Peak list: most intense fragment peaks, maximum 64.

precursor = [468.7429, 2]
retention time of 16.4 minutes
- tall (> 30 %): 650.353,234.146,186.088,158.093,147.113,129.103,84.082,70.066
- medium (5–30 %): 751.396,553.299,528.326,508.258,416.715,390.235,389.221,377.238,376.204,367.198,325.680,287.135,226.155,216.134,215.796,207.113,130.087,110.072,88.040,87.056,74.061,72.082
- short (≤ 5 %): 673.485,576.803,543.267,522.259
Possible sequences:
  NATPYKDK, probability 99%
Modified residues: none | Formula: C41H65N11O14 | Intensity explained: 75% | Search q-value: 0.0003 | Protein: Delta(14)-sterol reductase LBR (Lbr, Q3U9G9) | Protein's organism: Mus musculus
Fragment matches: 129.103 -> y1-H2O; 84.082 -> imm. K-NH3; 158.093 -> a2; 650.353 -> y5; 186.088 -> b2; 147.113 -> y1; 70.066 -> imm. P; 74.061 -> imm. T; 130.087 -> y1-NH3; 751.396 -> y6; 287.135 -> b3; 88.040 -> imm. D; 390.235 -> y3; 325.680 -> y5 2+; 553.299 -> y4; 367.198 -> y6-H2O 2+; 87.056 -> a1; 389.221 -> internal PYK; 376.204 -> y6 2+

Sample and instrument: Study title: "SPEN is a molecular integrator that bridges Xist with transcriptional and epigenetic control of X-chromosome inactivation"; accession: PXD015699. The specimen is from Mus musculus. Sample details: material: nuclear extract; extract: GFP-trap immunoprecipitate. Digest: trypsin. Setup: Q Exactive HF-X, HCD.